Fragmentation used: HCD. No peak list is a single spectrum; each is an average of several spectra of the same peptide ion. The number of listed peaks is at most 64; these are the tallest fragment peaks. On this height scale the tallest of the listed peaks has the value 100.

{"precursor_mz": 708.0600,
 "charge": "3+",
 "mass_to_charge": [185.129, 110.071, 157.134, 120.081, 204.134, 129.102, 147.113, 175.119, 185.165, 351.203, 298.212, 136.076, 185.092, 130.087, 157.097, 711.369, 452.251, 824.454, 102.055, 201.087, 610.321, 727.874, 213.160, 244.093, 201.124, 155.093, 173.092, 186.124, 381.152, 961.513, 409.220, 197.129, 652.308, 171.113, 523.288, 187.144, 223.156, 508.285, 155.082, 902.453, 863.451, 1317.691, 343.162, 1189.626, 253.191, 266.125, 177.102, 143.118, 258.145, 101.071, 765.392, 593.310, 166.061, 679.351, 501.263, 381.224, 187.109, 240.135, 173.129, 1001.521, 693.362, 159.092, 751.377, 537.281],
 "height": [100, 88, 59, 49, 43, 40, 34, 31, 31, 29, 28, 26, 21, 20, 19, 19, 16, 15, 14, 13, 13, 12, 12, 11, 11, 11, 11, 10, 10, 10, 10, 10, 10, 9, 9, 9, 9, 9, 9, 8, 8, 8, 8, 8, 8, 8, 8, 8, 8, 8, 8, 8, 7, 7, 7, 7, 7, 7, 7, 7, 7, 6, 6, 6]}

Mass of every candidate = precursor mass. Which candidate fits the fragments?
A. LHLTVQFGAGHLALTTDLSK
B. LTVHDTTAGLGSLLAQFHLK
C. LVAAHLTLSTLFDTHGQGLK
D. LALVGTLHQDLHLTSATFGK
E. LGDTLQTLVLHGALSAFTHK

D.

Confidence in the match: 99%
Assignments: 101.071 -> imm Q, 110.071 -> imm H, 120.081 -> imm F, 129.102 -> y1-H2O, 130.087 -> y1-NH3, 147.113 -> y1, 155.082 -> int AT-H2O, 157.097 -> int VG, 157.134 -> a2, 173.092 -> int AT, 185.129 -> b2, 185.165 -> int LV-CO, 186.124 -> y2-H2O, 187.109 -> y2-NH3, 204.134 -> y2, 213.160 -> int LV, 240.135 -> int VGT-H2O, 244.093 -> int QD, 258.145 -> int VGT, 266.125 -> int HQ, 298.212 -> b3, 351.203 -> y3, 381.152 -> int HQD, 409.220 -> int GTLH, 452.251 -> y4, 523.288 -> y5, 610.321 -> y6, 693.362 -> y7-H2O, 711.369 -> y7, 727.874 -> y13++, 824.454 -> y8, 863.451 -> y16++, 961.513 -> y9, 1189.626 -> y11, 1317.691 -> y12